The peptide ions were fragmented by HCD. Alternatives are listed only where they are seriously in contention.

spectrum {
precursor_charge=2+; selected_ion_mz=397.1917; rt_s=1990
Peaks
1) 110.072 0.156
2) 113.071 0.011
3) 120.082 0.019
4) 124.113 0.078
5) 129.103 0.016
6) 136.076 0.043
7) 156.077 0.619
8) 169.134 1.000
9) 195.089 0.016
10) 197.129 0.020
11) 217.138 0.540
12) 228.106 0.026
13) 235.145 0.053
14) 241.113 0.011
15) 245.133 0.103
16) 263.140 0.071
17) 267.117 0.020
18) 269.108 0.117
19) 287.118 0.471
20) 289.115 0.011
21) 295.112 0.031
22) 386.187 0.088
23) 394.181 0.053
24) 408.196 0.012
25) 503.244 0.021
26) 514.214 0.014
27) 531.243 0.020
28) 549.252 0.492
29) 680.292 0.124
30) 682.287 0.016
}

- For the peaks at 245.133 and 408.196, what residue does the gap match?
  It works out to 163.063, which fits tyrosine (Y) (residue mass 163.063).

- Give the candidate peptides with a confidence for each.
  LMYVMH (confidence 0.99)

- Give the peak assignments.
  110.072: imm H; 136.076: imm Y; 156.077: y1+; 217.138: a2+; 235.145: internal-YV-CO; 245.133: b2+; 263.140: internal-YV; 267.117: internal-MY-CO; 269.108: y2-H2O+; 287.118: y2+; 295.112: internal-MY; 386.187: y3+; 394.181: internal-MYV; 408.196: b3+; 531.243: y4-H2O+; 549.252: y4+; 680.292: y5+

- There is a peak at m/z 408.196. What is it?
  At m/z 408.196 the ion is b3+, which denotes the first 3 residues (LMY), charge 1+.

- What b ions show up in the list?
  b2 and b3.

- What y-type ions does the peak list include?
  y1, y2, y3, y4 and y5.

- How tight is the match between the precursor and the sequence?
  The mass error is +3.3 ppm, as the calculated m/z is 397.1904.